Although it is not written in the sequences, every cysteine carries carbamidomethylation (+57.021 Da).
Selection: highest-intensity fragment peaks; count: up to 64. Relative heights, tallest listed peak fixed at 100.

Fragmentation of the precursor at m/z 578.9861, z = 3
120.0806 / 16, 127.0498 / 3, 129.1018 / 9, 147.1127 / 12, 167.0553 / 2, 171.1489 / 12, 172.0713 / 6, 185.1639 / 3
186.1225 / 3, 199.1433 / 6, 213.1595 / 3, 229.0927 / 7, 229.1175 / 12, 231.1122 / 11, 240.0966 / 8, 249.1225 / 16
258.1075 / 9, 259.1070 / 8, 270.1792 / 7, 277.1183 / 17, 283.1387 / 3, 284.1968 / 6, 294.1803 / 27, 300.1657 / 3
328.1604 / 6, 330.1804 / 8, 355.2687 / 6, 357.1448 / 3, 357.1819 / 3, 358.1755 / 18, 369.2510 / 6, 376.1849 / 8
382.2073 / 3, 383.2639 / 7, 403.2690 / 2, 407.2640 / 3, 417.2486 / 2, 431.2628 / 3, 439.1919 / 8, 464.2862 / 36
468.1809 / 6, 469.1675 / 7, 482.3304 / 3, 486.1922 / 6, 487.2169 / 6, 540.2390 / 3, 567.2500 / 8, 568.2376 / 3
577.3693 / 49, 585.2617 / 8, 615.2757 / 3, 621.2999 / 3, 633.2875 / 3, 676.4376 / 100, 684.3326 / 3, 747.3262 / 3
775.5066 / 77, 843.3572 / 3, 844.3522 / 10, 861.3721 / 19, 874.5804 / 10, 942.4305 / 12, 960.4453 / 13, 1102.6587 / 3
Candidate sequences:
1) EFVEQGGNVVVLGLFK	very high, 99%
PTMs: none; Monoisotopic mass: 1733.9352 Da; Explained intensity: 84%; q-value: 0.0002; Measured neutral mass: 1733.936 Da; Order not fixed by the main ion series: E1-F2, E4-Q5
Identified fragments: F immonium = 120.0806 | y1-H2O = 129.1018 | y1 = 147.1127 | internal VV-CO = 171.1489 | internal GN = 172.0713 | internal VL-CO = 185.1639 | internal VV = 199.1433 | internal VL = 213.1595 | internal GGN = 229.0927 | internal VE = 229.1175 | internal EQ-H2O = 240.0966 | a2 = 249.1225 | internal EQ = 258.1075 | b2-H2O = 259.1070 | internal VLG = 270.1792 | b2 = 277.1183 | internal LGL = 284.1968 | y2 = 294.1803 | internal GGNV = 328.1604 | b3-H2O = 358.1755 | internal VVLG = 369.2510 | b3 = 376.1849 | internal VLGL = 383.2639 | y3 = 407.2640 | internal LGLF = 431.2628 | y4 = 464.2862 | b4-H2O = 487.2169 | y5 = 577.3693 | b5-H2O = 615.2757 | b5 = 633.2875 | y6 = 676.4376 | b7 = 747.3262 | y7 = 775.5066 | b8-H2O = 843.3572 | b8-NH3 = 844.3522 | b8 = 861.3721 | y8 = 874.5804 | b9-H2O = 942.4305 | b9 = 960.4453 | y11 = 1102.6587

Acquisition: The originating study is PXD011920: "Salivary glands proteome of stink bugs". Experimental condition: material: salivary glands (mature females); extract: soluble protein, trypsin digest. The protein sample was treated with trypsin for digestion. The instrument was Q Exactive Plus.